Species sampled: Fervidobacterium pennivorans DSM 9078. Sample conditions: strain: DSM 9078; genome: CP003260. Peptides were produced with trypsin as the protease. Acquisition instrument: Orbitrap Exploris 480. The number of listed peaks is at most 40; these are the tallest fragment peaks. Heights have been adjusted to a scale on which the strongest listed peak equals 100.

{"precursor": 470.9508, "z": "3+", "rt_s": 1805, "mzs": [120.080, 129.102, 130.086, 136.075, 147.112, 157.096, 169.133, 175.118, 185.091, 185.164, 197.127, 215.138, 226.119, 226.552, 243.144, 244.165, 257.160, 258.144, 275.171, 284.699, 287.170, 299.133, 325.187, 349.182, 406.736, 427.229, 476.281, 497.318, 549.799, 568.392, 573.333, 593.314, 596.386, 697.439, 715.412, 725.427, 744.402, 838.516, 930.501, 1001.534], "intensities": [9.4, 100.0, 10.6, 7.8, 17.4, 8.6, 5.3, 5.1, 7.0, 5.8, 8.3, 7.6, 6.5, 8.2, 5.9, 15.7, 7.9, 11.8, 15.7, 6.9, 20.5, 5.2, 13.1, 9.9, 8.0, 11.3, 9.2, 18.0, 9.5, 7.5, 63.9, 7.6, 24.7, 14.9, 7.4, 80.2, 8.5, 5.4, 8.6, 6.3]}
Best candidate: ARIVGVEIPSNKK - very strong
Modified residues: none; Formula: C62H111N19O18; Mass error: -3.5 ppm; Explained intensity: 65%; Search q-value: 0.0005; Source protein: Small ribosomal subunit protein uS13 (rpsM, H9UD72); Residues: 2-14; Taxon: Fervidobacterium pennivorans; Precursor neutral mass: 1409.831 Da; Order not shown by the fragments: A1-G5, S10-K12
Peak labels: 129.102 (y1-H2O), 130.086 (y1-NH3), 147.112 (y1), 157.096 (int VG), 185.091 (int PS), 243.144 (int NK), 287.170 (y5²⁺), 299.133 (int PSN), 427.229 (int PSNK), 476.281 (y4), 497.318 (b5), 568.392 (a6), 573.333 (y5), 596.386 (b6), 725.427 (b7), 838.516 (b8)